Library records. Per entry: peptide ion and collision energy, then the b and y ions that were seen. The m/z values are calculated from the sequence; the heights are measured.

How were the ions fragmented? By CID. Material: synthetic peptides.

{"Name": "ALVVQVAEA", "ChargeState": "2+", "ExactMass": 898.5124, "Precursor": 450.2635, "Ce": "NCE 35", "x": [185.128,219.098,284.197,290.135,383.265,389.203,511.324,517.262,610.392,616.330,681.429,715.398,810.472,828.483], "intensity": [9,13,18,45,36,53,53,34,71,13,38,10,100,1], "label": ["b2","y2","b3","y3","b4","y4","b5","y5","b6","y6","b7","y7","b8","y8"]}

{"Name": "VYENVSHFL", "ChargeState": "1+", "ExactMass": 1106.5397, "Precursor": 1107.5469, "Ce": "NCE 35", "x": [392.182,416.229,503.261,506.225,602.330,605.293,692.325,716.373,829.384,845.415,976.452,1008.479], "intensity": [1,9,11,3,3,3,1,8,37,6,100,2], "label": ["b3","y3","y4","b4","y5","b5","b6","y6","b7","y7","b8","y8"]}

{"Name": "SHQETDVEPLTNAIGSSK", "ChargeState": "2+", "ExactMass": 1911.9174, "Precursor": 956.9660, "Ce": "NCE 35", "x": [321.177,353.157,378.198,445.751,482.199,491.282,494.277,512.223,562.320,583.247,608.333,619.288,676.310,676.362,698.274,711.828,768.370,777.410,797.342,840.397,844.921,890.494,913.450,926.385,987.547,1023.438,1116.589,1136.522,1215.658,1237.570,1330.685,1351.612,1422.650,1431.733,1535.734,1560.775,1592.755,1679.787,1688.834,1766.819], "intensity": [2,7,12,1,9,6,1,1,5,5,1,1,10,10,22,2,1,12,43,1,8,4,8,73,100,1,55,8,26,4,15,3,6,16,10,11,2,1,7,1], "label": ["y3","b3","y4","y9^2","b4","y5","y10^2","b9^2","y6","b5","y12^2","b11^2","b12^2","y7","b6","b13^2","b14^2","y8","b7","b16^2","y16^2","y9","y17^2","b8","y10","b9","y11","b10","y12","b11","y13","b12","b13","y14","b14","y15","b15","b16","y16","b17"]}

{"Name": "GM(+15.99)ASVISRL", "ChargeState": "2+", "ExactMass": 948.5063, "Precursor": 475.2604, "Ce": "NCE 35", "x": [205.064,276.101,288.203,294.197,337.713,363.133,373.232,375.235,409.713,446.750,462.202,488.319,575.286,587.388,662.318,674.420,745.457,818.419], "intensity": [25,21,13,1,1,20,3,48,67,7,27,100,17,31,7,96,56,10], "label": ["b2","b3","y2","y5^2","y6^2","b4","y7^2","y3","b8^2","y8^2","b5","y4","b6","y5","b7","y6","y7","b8"]}